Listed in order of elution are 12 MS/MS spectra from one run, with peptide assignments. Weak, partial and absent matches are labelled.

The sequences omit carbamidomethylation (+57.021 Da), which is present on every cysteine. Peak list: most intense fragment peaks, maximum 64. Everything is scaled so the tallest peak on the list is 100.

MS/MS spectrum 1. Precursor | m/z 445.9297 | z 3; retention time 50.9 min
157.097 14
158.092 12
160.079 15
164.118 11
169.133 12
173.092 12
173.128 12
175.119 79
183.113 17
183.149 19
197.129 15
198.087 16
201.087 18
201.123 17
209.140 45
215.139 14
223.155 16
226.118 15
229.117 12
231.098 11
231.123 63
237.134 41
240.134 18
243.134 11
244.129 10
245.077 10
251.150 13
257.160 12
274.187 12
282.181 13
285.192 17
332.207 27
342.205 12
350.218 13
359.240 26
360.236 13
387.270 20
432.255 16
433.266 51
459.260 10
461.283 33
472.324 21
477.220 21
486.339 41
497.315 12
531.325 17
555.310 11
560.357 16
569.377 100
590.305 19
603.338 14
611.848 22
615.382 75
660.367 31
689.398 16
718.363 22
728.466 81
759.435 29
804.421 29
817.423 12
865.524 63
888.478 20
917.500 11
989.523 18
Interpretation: INDKHIEVIVR - confident, 98%
Peak identities: 158.092 [y1-NH3] | 175.119 [y1] | 257.160 [y2-NH3] | 274.187 [y2] | 342.205 [IEV internal] | 387.270 [y3] | 433.266 [y7^2] | 486.339 [y4] | 497.315 [y8^2] | 590.305 [b5-H2O] | 603.338 [y10-NH3^2] | 611.848 [y10^2] | 615.382 [y5] | 728.466 [y6] | 865.524 [y7]
Probable second peptide in the scan: VGGMTEVEVKER, 3+, precursor 445.23. Ions: 157.097 [b2] | 432.255 [y3] | 531.325 [y4] | 660.367 [y5] | 759.435 [y6] | 888.478 [y7] | 989.523 [y8]

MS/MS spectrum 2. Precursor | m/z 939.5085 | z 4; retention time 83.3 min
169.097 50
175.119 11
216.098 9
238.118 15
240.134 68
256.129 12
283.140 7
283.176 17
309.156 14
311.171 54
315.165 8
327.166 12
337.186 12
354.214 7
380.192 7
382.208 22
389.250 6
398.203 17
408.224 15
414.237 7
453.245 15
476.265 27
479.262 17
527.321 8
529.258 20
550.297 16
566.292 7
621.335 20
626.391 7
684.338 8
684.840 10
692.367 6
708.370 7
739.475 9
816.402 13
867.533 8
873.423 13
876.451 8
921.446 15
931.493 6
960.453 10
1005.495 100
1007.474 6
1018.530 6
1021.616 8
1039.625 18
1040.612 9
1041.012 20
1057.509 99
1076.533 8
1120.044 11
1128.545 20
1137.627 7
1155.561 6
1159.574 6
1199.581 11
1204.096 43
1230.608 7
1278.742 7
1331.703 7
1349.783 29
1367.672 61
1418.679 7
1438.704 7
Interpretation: unassigned

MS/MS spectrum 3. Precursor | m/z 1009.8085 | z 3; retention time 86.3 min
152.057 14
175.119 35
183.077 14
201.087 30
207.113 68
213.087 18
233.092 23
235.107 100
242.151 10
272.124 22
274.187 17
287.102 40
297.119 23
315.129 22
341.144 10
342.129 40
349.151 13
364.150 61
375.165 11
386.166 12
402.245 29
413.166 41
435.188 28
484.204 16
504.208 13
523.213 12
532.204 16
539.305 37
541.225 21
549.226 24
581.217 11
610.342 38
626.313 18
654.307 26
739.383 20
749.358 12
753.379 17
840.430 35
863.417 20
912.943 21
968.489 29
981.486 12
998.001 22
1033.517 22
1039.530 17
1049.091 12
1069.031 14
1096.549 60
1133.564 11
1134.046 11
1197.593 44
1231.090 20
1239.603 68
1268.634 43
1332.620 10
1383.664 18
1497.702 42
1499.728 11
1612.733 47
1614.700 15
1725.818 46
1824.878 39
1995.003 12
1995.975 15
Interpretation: none found
Several fragments fit a peptide of similar m/z: YAEANPDEAAGIVLDNDATGAQTEAHQVR, 3+, precursor 1009.47. Ions: 175.119 [y1] | 235.107 [b2] | 274.187 [y2] | 364.150 [b3] | 402.245 [y3] | 435.188 [b4] | 539.305 [y4] | 610.342 [y5] | 739.383 [y6] | 840.430 [y7] | 968.489 [y8] | 1039.530 [y9] | 1096.549 [y10] | 1197.593 [y11] | 1268.634 [y12] | 1383.664 [y13] | 1497.702 [y14] | 1612.733 [y15] | 1725.818 [y16] | 1824.878 [y17]

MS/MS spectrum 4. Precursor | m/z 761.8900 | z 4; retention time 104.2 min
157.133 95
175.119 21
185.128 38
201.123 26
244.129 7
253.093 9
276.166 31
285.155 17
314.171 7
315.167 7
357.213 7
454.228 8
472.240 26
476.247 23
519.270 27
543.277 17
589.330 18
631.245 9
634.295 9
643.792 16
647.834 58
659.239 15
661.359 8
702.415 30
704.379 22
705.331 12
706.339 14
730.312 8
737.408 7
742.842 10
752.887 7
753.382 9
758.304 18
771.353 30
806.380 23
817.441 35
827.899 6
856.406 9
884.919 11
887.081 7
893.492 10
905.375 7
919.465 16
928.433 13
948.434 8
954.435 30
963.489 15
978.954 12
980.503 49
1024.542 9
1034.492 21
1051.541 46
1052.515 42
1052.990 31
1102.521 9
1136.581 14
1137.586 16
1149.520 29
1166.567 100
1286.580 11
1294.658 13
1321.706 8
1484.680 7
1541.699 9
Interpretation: no reliable match
Several fragments fit a peptide of similar m/z: ALSDGFDHVFTSGGIGPTHDDITADCIAR, 4+, precursor 762.10. Ions: 175.119 [y1] | 185.128 [b2] | 519.270 [y4] | 634.295 [y5] | 705.331 [y6] | 806.380 [y7] | 919.465 [y8] | 1034.492 [y9] | 1149.520 [y10] | 1286.580 [y11] | 1484.680 [y13] | 1541.699 [y14]

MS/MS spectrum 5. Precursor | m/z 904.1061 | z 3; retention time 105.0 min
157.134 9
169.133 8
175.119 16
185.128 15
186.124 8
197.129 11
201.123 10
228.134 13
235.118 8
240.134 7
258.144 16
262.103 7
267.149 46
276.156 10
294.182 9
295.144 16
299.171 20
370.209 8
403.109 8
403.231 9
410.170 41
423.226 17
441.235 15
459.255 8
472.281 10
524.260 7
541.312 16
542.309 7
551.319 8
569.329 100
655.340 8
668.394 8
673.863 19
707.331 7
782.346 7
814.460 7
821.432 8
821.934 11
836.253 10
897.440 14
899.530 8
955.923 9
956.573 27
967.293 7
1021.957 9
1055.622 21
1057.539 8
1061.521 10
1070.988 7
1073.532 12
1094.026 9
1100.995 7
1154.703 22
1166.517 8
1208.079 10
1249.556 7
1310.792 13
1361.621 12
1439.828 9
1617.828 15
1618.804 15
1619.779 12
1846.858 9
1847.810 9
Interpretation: no confident match
Several fragments fit a peptide of similar m/z: AAVQEGVVVGGGVALVQAGK, 2+, precursor 905.01. Ions: 370.209 [b4] | 403.231 [y4] | 655.340 [b7] | 899.530 [y10] | 1055.622 [y12] | 1439.828 [y16]

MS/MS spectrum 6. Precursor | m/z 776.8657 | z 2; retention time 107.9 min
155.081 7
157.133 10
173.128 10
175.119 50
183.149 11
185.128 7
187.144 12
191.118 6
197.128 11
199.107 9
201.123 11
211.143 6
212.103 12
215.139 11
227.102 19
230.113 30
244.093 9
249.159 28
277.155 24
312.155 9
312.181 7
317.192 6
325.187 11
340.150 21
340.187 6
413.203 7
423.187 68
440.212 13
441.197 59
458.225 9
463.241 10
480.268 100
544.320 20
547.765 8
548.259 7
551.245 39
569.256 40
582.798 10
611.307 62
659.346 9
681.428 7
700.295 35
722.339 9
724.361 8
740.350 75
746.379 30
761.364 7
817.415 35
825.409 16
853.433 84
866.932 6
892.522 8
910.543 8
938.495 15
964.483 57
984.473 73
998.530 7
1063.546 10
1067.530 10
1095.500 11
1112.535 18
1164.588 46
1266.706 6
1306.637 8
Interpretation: unassigned

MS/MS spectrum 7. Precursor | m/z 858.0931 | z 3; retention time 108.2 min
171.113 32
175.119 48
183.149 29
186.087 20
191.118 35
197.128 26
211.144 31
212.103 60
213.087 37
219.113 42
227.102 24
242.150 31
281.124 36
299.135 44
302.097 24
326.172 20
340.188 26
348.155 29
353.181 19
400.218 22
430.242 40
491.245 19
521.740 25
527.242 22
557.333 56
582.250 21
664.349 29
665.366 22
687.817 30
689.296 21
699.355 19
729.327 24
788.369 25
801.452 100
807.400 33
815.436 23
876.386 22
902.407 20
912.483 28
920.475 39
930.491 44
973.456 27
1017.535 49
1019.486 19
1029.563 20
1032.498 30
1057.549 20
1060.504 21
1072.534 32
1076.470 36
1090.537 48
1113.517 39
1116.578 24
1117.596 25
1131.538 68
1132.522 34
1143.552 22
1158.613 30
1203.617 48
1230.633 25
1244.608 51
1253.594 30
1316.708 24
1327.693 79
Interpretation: no peptide assigned
Several fragments fit a peptide of similar m/z: FQEHFVNASAIPNSVEPFPELAK, 3+, precursor 857.77. Ions: 557.333 [y5] | 788.369 [b6] | 801.452 [y7] | 930.491 [y8] | 973.456 [b8] | 1029.563 [y9] | 1230.633 [y11] | 1244.608 [b11] | 1327.693 [y12]

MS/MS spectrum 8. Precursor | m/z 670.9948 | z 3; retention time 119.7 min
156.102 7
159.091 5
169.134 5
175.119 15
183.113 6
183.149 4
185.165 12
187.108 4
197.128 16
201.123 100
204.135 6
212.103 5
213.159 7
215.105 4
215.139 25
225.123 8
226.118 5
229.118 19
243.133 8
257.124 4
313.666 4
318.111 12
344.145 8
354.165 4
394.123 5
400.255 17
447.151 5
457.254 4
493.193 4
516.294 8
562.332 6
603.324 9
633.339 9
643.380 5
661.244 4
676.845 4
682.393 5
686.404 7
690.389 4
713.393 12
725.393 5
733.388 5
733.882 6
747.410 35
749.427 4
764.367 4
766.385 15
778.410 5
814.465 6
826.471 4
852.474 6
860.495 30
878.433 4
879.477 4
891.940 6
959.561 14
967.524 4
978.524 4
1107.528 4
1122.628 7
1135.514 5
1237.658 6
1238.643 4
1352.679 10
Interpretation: not identified

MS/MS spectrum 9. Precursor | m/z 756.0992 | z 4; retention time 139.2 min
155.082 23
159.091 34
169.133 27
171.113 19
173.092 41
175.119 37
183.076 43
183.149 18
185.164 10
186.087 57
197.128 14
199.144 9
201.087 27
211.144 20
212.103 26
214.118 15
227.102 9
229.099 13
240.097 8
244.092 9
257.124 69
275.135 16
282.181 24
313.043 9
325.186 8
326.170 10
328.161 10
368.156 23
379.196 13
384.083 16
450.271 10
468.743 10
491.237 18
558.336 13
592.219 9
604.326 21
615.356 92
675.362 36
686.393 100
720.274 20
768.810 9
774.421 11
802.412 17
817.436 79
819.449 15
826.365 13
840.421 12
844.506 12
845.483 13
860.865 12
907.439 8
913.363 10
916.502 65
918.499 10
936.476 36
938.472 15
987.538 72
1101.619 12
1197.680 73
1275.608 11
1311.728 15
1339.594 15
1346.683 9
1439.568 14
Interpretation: unassigned

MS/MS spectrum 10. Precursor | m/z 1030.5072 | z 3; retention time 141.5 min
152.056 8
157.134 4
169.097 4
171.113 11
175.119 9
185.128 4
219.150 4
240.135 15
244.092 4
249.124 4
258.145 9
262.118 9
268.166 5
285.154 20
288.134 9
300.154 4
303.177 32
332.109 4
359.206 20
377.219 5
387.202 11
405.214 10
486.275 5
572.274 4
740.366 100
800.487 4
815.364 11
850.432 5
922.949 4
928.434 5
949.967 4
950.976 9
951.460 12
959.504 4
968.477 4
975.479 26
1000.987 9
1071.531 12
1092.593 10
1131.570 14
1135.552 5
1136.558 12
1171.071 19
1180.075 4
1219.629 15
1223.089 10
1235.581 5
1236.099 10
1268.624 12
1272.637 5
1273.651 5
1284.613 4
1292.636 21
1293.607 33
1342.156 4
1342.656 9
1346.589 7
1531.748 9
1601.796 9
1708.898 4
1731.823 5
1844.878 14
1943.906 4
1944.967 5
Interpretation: no peptide assigned
Several fragments fit a peptide of similar m/z: VGTFVNEAEELAEGAAFRLDLDPAPGDAGR, 3+, precursor 1029.84. Ions: 175.119 [y1] | 258.145 [b3] | 303.177 [y3] | 405.214 [b4] | 740.366 [y8] | 968.477 [y10]

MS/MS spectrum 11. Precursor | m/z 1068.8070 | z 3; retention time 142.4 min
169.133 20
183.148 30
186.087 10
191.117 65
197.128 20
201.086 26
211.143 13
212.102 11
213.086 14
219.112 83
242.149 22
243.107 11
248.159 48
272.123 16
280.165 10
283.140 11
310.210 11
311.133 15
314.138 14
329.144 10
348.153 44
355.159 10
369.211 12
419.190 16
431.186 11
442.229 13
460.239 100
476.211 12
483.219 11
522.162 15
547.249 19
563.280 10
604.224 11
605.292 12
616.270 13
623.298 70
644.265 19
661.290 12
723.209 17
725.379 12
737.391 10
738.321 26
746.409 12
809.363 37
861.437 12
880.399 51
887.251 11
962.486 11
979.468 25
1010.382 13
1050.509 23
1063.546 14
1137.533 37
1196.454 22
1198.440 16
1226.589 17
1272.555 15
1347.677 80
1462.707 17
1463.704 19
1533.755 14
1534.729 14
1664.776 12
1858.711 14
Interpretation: none found

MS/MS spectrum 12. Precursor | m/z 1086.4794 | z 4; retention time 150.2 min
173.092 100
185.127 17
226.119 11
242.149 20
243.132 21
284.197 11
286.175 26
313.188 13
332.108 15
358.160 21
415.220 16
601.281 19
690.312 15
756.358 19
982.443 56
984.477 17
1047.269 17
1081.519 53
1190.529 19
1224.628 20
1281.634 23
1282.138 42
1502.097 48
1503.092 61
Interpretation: no peptide assigned

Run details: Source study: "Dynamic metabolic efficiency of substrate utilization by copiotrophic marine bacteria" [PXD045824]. Species in the dataset: Alteromonas macleodii and Ruegeria pomeroyi DSS-3. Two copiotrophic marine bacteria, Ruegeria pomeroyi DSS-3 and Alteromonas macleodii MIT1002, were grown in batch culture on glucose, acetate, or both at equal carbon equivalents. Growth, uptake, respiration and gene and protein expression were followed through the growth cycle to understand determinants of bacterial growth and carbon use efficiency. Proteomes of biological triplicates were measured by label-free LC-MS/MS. The sample: strain: DSS-3; material: cells; medium: glucose + acetate. The proteins had been digested by trypsin. Instrument = Orbitrap Fusion.